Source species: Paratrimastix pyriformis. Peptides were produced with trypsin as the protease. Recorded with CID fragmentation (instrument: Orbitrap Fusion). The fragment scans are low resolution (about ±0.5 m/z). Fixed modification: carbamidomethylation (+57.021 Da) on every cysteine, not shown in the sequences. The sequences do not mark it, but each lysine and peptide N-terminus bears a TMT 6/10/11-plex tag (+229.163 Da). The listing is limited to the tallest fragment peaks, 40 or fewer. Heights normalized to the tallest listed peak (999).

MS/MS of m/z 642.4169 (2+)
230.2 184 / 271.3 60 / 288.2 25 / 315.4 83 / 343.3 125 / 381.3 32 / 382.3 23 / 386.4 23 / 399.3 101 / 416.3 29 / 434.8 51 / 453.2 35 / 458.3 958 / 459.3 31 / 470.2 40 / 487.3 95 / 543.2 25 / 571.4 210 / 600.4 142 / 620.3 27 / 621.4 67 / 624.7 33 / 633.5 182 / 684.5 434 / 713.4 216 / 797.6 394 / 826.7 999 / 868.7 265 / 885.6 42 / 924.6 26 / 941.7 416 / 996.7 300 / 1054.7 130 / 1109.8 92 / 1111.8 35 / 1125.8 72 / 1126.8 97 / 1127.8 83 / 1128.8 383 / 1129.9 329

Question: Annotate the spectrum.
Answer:
826.7  y7
458.3  b2
684.5  b4
941.7  y8
797.6  b5
996.7  b7
868.7  b6
713.4  y6
571.4  b3
633.5  p-H2O²⁺
600.4  y5
343.3  b1
399.3  y3-NH3
487.3  y4
1109.8  b8
315.4  a1
271.3  y2-NH3
470.2  y4-NH3
459.3  b2+i
416.3  y3
924.6  y8-NH3
288.2  y2

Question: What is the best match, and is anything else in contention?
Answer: LDILLAQLR (confidence 0.99)